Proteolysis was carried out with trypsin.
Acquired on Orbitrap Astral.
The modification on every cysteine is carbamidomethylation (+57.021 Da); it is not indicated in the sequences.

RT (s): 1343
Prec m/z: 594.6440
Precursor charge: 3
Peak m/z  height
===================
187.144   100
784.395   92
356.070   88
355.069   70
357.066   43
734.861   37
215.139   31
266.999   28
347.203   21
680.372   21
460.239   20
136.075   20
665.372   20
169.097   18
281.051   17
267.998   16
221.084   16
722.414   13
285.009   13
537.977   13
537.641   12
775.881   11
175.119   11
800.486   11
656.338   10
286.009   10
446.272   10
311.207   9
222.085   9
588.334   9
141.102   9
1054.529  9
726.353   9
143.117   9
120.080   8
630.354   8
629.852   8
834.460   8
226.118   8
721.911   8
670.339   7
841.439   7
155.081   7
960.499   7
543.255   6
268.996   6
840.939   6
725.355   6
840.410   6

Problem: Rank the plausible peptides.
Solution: TLVEREPNYSFVTAR, high

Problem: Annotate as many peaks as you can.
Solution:
120.080  imm. F
136.075  imm. Y
175.119  y1
187.144  a2
215.139  b2
347.203  y3
446.272  y4
670.339  y11++
680.372  y6
726.353  y12-NH3++
734.861  y12++
775.881  y13-NH3++
784.395  y13++
840.939  y14++
841.439  y14++ M+1
1054.529  y9

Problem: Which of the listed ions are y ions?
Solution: y1, y3, y4, y6, y9, y11, y12, y13 and y14.

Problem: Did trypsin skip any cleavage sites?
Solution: n = 1; after R5.

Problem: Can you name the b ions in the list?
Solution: b2.